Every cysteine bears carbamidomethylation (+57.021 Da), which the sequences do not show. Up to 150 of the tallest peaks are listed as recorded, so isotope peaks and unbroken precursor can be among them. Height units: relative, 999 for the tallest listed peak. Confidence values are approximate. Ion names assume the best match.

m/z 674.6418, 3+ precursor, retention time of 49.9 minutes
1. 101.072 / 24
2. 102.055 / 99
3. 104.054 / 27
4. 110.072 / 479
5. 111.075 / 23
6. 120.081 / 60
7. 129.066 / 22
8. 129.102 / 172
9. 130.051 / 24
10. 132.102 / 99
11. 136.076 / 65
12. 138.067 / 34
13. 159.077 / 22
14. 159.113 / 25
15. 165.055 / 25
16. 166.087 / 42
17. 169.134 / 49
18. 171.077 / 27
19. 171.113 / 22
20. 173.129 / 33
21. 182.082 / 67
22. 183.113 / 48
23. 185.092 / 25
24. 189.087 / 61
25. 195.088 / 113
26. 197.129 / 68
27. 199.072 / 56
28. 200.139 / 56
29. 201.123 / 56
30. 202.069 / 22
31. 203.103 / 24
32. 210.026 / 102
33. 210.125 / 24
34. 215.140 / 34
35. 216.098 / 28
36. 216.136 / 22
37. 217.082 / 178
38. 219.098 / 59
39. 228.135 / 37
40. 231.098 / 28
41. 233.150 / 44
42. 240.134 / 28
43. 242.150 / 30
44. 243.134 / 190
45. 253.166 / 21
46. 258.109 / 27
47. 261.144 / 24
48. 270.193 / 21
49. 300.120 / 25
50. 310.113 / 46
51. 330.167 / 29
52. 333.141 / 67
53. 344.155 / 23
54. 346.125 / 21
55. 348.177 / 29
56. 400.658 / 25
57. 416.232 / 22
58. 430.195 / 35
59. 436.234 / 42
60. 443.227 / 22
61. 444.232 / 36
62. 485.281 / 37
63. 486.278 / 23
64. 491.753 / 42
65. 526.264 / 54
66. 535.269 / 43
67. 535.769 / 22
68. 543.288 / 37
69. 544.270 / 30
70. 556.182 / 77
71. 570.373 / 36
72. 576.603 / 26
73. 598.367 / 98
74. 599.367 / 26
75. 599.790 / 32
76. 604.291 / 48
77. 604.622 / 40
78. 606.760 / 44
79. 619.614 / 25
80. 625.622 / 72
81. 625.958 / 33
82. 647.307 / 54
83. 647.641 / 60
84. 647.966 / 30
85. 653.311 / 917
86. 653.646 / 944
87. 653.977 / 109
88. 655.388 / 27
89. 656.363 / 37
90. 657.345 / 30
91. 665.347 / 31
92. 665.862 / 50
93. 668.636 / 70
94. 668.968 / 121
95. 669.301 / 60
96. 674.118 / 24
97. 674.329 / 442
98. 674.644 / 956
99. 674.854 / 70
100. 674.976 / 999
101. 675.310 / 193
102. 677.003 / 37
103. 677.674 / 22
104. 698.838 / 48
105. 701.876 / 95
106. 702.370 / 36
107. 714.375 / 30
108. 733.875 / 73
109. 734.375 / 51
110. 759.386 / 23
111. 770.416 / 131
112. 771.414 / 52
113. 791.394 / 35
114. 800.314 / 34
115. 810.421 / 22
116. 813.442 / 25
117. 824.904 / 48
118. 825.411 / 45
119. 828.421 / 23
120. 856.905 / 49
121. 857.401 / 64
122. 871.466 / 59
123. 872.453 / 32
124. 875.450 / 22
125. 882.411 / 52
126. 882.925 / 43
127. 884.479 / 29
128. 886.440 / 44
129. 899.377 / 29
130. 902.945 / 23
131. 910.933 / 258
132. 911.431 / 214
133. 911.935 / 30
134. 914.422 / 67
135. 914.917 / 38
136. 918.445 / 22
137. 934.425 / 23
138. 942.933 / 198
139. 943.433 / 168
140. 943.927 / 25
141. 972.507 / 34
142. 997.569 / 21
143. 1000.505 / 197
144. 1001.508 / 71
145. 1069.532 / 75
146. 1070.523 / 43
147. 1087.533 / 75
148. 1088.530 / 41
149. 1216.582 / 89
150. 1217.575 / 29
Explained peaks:
| m/z | ion |
|---|---|
| 166.087 | y1 |
| 810.421 | y6 |
| 733.875 | y11++ |
| 791.394 | y12++ |
| 856.905 | y13++ |
| 914.422 | y14++ |
| 942.933 | y15++ |
| 195.088 | b2 |
| 310.113 | b3 |
| 556.182 | b5 |
| 606.760 | b10++ |
| 701.876 | y11-CH4SO++ |
| 759.386 | y12-CH4SO++ |
| 910.933 | y15-CH4SO++ |
| 934.425 | y15-NH3++ |
| 653.311 | precursor-CH4SO+++ |
| 668.636 | precursor-H2O+++ |
| 668.968 | precursor-NH3+++ |
| 674.644 | precursor+++ |
| 101.072 | immonium Q |
| 102.055 | immonium E |
| 104.054 | immonium M |
| 110.072 | immonium H |
| 120.081 | immonium F |
| 111.075 | immonium H iso1 |
| 653.646 | precursor-CH4SO+++ iso1 |
| 653.977 | precursor-CH4SO+++ iso2 |
| 669.301 | precursor-NH3+++ iso1 |
| 674.976 | precursor+++ iso1 |
| 675.310 | precursor+++ iso2 |
| 734.375 | y11++ iso1 |
| 857.401 | y13++ iso1 |
| 911.431 | y15-CH4SO++ iso1 |
| 911.935 | y15-CH4SO++ iso2 |
| 914.917 | y14++ iso1 |
| 943.433 | y15++ iso1 |
| 943.927 | y15++ iso2 |
Ranking:
1. HGDMDQKERDVIM[Oxidation]REF (0.90)
Backbone bonds with an ion: 7 of 15; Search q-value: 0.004; Residues whose order the peaks leave open: Q6-D10, V11-E15

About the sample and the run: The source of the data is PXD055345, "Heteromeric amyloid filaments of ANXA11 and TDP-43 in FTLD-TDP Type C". Sample origin: Homo sapiens. Enzymatic digestion was performed using chymotrypsin. Mass spectrometer Q Exactive Plus, fragmentation HCD.